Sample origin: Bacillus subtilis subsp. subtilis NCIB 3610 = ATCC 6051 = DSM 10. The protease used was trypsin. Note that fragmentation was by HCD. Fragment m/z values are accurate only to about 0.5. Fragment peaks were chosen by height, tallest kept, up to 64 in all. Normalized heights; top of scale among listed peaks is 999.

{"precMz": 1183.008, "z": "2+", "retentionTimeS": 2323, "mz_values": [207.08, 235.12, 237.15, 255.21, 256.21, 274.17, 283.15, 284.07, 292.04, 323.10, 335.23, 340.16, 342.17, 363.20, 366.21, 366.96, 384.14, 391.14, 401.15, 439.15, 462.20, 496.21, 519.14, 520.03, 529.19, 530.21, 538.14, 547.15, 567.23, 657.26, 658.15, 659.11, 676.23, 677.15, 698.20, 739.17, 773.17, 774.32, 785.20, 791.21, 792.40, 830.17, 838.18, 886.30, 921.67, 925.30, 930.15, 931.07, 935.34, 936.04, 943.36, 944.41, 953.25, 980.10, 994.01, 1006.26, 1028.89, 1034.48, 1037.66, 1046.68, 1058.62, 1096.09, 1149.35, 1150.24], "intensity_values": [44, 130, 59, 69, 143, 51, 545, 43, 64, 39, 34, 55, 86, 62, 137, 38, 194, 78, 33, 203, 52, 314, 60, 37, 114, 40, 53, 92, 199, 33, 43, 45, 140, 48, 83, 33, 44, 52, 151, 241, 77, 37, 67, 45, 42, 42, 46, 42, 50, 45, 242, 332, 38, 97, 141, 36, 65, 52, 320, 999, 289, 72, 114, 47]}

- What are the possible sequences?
  SSVPGQTYEDGWDGTSMAGPHVS [0.99]

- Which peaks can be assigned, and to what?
  342.17 (y3+), 439.15 (y4+), 496.21 (y5+), 567.23 (y6+), 698.20 (y7+), 785.20 (y8+), 886.30 (y9+), 943.36 (y10+), 1046.68 (y20++), 1096.09 (y21++), 274.17 (b3+), 657.26 (b7+), 925.30 (y10-H2O+), 1037.66 (y20-H2O++), 256.21 (b3-H2O+), 538.14 (b6-H2O+)